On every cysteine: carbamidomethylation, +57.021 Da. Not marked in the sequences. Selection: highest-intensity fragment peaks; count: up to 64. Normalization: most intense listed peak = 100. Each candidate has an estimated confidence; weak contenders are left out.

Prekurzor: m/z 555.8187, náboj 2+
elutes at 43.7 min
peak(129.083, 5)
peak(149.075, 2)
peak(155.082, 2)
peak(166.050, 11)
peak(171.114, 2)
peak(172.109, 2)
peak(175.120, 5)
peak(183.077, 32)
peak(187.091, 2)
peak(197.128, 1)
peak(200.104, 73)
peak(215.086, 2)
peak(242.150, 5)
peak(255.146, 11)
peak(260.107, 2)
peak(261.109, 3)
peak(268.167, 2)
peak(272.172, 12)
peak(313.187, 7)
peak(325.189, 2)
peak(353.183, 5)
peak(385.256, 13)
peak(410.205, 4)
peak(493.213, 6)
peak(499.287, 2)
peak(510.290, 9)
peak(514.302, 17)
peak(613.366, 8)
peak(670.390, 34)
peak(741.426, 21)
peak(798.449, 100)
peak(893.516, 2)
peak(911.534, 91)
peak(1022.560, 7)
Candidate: AQLGAGVELPR
Posterior probability: 0.99
Competing matches: -
Theoretical neutral mass: 1109.6193 Da; Matched intensity: 89%; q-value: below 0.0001; Residues whose order the peaks leave open: A1-Q2
Assignments: y1 = 175.12, y2 = 272.17, y3 = 385.26, y4 = 514.30, y5 = 613.37, y6 = 670.39, y7 = 741.43, y8 = 798.45, y9 = 911.53, b2 = 200.10, b3 = 313.19, y2-NH3 = 255.15, y9-H2O = 893.52, y10-NH3 = 1022.56, b2-NH3 = 183.08, b4-NH3 = 353.18, a2 = 172.11, internal-LG = 171.11, internal-QL = 242.15

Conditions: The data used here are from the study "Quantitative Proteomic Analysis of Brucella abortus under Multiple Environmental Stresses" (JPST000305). The sample was sourced from Brucella abortus. Sample details: strain: 104-M; material: cells. Digestion: trypsin. The instrument was Q Exactive.